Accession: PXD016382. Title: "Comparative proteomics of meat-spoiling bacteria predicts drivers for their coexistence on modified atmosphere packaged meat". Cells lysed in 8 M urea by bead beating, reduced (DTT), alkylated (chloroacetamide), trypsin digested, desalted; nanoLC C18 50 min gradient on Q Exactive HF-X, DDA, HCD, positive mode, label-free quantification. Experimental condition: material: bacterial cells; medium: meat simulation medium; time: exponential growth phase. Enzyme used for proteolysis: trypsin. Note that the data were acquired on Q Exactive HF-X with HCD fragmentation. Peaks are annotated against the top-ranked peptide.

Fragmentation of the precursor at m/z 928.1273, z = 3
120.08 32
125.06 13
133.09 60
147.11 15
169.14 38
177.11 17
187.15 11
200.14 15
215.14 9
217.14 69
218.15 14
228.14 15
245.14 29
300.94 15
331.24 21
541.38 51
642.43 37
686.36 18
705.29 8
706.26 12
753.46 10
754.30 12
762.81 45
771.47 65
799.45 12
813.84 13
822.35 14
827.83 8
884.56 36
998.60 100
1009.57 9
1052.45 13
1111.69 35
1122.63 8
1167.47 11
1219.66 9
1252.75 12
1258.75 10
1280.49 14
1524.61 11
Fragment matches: 120.08 is imm F; 147.11 is y1; 200.14 is y2-18; 217.14 is a2; 218.15 is y2; 228.14 is internal IN; 245.14 is b2; 331.24 is y3; 541.38 is y5; 642.43 is y6; 705.29 is b12^2; 753.46 is y7-18; 754.30 is b13-17^2; 762.81 is b13^2; 771.47 is y7; 799.45 is y14-18^2; 827.83 is b14-17^2; 884.56 is y8; 998.60 is y9; 1052.45 is b9; 1111.69 is y10; 1167.47 is b10; 1258.75 is y11; 1524.61 is b13
First choice: IMSSAMHFM(ox)DQNDFINIETPILAK - 50% / IMSSAM(ox)HFMDQNDFINIETPILAK - 50%
The site of the modification is ambiguous.
Observed mass: 2781.360 Da